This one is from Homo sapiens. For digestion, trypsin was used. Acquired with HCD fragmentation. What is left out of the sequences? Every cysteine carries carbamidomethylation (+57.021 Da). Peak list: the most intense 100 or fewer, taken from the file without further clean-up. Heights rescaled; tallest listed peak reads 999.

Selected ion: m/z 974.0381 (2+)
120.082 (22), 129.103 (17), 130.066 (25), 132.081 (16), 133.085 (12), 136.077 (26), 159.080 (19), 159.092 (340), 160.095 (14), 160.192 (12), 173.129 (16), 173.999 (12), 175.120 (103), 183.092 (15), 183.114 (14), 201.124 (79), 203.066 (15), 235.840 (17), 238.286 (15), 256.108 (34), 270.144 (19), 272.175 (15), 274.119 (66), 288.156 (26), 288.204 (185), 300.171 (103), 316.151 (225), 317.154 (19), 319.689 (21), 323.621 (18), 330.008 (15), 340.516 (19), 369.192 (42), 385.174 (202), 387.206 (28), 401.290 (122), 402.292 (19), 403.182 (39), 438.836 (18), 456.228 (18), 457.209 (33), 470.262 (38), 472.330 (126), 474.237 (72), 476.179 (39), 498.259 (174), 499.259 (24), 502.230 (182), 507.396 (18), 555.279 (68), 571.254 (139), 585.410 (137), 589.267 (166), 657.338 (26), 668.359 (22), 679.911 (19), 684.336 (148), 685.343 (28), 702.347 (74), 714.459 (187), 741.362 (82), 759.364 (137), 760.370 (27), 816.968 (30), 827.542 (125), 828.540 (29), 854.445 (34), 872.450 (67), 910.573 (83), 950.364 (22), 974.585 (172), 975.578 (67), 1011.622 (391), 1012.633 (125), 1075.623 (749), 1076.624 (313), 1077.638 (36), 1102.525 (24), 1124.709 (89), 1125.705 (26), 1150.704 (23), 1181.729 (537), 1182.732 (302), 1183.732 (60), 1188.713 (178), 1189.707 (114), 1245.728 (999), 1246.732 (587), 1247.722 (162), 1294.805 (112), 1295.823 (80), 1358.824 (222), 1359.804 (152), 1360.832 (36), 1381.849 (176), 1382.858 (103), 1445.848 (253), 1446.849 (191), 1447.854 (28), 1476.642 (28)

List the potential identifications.
SDIWSLGITM[Oxidation]IELAILR, 0.99

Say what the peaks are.
159.09 is Imm-W, 160.10 is Imm-W iso1, 173.13 is int. SL-CO, 175.12 is y1, 183.11 is int. SL-H2O, 201.12 is int. SL, 203.07 is b2, 256.11 is int. WS-H2O, 272.18 is int. IW-CO, 274.12 is int. WS, 288.16 is a3, 288.20 is y2, 300.17 is int. IW, 316.15 is b3, 317.15 is b3 iso1, 369.19 is int. IWS-H2O, 387.21 is int. IWS, 401.29 is y3, 402.29 is y3 iso1, 472.33 is y4, 474.24 is a4, 502.23 is b4, 571.25 is b5-H2O, 585.41 is y5, 589.27 is b5, 679.91 is y12++, 684.34 is b6-H2O, 685.34 is b6-H2O iso1, 702.35 is b6, 714.46 is y6, 741.36 is b7-H2O, 759.36 is b7, 760.37 is b7 iso1, 827.54 is y7, 828.54 is y7 iso1, 854.45 is b8-H2O, 872.45 is b8, 910.57 is y8-CH4SO, 1011.62 is y9-CH4SO, 1012.63 is y9-CH4SO iso1, 1075.62 is y9, 1076.62 is y9 iso1, 1102.53 is b10-H2O, 1124.71 is y10-CH4SO, 1125.71 is y10-CH4SO iso1, 1181.73 is y11-CH4SO, 1182.73 is y11-CH4SO iso1, 1183.73 is y11-CH4SO iso2, 1188.71 is y10, 1189.71 is y10 iso1, 1245.73 is y11, 1246.73 is y11 iso1, 1358.82 is y12, 1381.85 is y13-CH4SO, 1382.86 is y13-CH4SO iso1, 1445.85 is y13, 1446.85 is y13 iso1, 1447.85 is y13 iso2

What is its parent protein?
Dual specificity mitogen-activated protein kinase kinase 6 (MAP2K6, P52564), residues 238 to 254.

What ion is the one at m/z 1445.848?
The peak at m/z 1445.848 is the ion y13, which here means the last 13 residues (SLGITMIELAILR), charge 1+.